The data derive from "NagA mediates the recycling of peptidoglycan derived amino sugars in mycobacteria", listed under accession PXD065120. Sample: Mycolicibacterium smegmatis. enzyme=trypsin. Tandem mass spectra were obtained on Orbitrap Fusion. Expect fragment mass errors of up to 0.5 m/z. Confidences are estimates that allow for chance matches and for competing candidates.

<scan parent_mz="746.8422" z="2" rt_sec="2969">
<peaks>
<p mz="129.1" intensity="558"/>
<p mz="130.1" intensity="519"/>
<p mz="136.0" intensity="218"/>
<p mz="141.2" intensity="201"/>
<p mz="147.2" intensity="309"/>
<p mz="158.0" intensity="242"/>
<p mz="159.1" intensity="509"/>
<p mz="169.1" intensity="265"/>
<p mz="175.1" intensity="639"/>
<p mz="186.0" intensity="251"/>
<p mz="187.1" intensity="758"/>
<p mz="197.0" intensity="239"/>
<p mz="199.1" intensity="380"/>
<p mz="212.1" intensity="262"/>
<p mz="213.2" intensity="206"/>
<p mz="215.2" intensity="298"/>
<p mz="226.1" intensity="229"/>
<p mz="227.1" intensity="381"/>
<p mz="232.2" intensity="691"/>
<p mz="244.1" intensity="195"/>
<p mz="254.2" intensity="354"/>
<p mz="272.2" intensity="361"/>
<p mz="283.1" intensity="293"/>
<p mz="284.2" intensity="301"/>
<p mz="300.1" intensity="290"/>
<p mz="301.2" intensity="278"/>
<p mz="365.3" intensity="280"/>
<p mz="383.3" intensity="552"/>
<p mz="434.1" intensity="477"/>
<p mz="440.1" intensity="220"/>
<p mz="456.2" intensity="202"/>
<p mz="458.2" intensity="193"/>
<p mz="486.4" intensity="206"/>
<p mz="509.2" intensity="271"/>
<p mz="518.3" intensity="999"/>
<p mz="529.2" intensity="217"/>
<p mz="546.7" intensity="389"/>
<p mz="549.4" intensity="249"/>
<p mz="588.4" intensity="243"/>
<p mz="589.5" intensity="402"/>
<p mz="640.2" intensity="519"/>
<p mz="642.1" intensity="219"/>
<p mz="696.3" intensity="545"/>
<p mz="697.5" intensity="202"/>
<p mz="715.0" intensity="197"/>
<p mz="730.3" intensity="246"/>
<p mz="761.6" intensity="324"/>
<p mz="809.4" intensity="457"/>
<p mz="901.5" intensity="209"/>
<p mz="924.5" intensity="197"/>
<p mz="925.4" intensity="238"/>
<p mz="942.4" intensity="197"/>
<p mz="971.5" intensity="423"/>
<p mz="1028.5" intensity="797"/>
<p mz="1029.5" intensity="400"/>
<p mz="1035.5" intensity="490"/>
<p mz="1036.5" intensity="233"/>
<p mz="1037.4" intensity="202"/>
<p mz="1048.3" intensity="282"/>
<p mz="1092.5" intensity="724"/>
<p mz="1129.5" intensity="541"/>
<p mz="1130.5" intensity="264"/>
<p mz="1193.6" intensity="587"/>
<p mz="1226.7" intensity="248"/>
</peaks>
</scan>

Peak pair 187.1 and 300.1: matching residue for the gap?
A residue mass of 113.1, that of leucine or isoleucine (L/I), matches the observed gap of 113.0.

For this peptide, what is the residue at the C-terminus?
R = arginine.

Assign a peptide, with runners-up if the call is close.
EGITGPELM[+15.9949]DQMR
Probability correct: 98%

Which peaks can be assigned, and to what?
159.1 (a2), 169.1 (b2-H2O), 175.1 (y1), 187.1 (b2), 272.2 (a3), 283.1 (b3-NH3), 300.1 (b3), 383.3 (b4-H2O), 458.2 (b5), 518.3 (y8^2+), 546.7 (y9^2+), 549.4 (y4), 696.3 (y5), 697.5 (y5 isotope), 809.4 (y6), 1035.5 (y8), 1036.5 (y8 isotope), 1092.5 (y9), 1193.6 (y10)

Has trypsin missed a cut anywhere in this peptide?
None.

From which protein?
Thioredoxin reductase (trxB, I7FW12), residues 59 to 71.